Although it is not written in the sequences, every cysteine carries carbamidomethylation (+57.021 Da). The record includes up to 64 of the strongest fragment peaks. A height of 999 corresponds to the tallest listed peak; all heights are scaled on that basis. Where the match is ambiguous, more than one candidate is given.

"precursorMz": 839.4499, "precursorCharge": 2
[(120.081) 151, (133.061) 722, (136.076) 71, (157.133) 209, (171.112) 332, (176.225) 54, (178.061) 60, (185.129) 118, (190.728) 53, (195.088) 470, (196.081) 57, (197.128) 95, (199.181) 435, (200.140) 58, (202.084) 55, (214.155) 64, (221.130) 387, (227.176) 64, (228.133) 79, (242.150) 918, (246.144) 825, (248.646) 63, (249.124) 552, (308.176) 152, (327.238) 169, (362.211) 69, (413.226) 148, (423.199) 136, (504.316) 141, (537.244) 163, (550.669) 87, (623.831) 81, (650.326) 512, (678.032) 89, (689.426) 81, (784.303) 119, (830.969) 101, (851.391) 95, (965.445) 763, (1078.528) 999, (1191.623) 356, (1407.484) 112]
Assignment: GHLDNISNNLLIGAIN
P(correct): 99%
Mods: none
Theoretical neutral mass: 1676.8846 Da
Share of listed intensity explained: 71%
From protein: Aconitate hydratase, mitochondrial (Aco2, Q99KI0)
Location: 608-623
Taxon: Mus musculus
Cleavage: one end was not made by the enzyme
Peaks accounted for:
m/z 133.061: y1
m/z 157.133: int AI-CO
m/z 171.112: int IG
m/z 185.129: int AI
m/z 195.088: b2
m/z 199.181: int LL-CO
m/z 202.084: int SN
m/z 227.176: int LL
m/z 228.133: y2-H2O
m/z 242.150: int IGA
m/z 246.144: y2
m/z 308.176: b3
m/z 423.199: b4
m/z 537.244: b5
m/z 650.326: b6
m/z 965.445: b9
m/z 1078.528: b10
m/z 1191.623: b11

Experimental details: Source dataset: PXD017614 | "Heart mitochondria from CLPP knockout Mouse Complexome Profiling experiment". The sample material stems from Mus musculus. Recorded for this sample: material: heart mitochondria; extract: digitonin, BN-PAGE gel slices. Proteins were proteolysed with trypsin. Recorded on Q Exactive. The software merged each recognised isotope cluster into one peak at charge 1.